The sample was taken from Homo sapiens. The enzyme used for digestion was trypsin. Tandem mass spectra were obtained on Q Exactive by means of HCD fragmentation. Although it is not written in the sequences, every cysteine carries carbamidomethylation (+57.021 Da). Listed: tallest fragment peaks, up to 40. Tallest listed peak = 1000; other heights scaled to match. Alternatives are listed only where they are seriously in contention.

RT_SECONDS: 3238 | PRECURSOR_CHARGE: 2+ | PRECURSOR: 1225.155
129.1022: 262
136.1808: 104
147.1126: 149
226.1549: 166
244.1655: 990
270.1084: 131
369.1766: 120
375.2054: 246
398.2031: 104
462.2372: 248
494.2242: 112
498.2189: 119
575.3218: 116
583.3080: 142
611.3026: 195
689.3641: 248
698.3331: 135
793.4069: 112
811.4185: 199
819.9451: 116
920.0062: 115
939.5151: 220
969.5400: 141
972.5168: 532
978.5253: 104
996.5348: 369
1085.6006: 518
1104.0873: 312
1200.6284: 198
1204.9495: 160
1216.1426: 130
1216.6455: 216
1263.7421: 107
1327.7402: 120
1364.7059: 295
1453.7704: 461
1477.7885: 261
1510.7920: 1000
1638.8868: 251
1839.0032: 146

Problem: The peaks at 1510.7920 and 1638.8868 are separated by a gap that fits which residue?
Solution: A residue mass of 128.0950, that of lysine (K), matches the observed gap of 128.0948.

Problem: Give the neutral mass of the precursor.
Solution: 2448.295 Da, found by subtracting 1.00728 from the m/z and multiplying the difference by 2.

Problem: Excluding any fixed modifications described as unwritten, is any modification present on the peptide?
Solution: No, none to report.

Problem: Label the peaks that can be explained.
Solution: y1-H2O at 129.1022; y1 at 147.1126; y2-H2O at 226.1549; y2 at 244.1655; internal GPD at 270.1084; internal GPDV at 369.1766; y3 at 375.2054; internal PSVN at 398.2031; y4 at 462.2372; b5-H2O at 494.2242; y5 at 575.3218; a6 at 583.3080; b6 at 611.3026; y6 at 689.3641; b7 at 698.3331; b8-H2O at 793.4069; b8 at 811.4185; y16²⁺ at 819.9451; y18²⁺ at 920.0062; b9 at 939.5151; y19²⁺ at 969.5400; y9 at 972.5168; b10-H2O at 978.5253; b10 at 996.5348; y10 at 1085.6006; y22²⁺ at 1104.0873; y11 at 1200.6284; p-H2O²⁺ at 1216.1426; p-NH3²⁺ at 1216.6455; b14 at 1364.7059; y14 at 1453.7704; b15 at 1477.7885; y15 at 1510.7920; y16 at 1638.8868; y18 at 1839.0032

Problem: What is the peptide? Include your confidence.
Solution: LEGPDVSLKGPGVDLPSVNLSMPK - near certain

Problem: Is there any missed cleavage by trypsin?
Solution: Yes, 1: after K9.

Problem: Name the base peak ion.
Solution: For m/z 1510.7920, the assignment is y15: the last 15 residues (GPGVDLPSVNLSMPK), charge 1+.

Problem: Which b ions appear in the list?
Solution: b6, b7, b8, b9, b10, b14 and b15.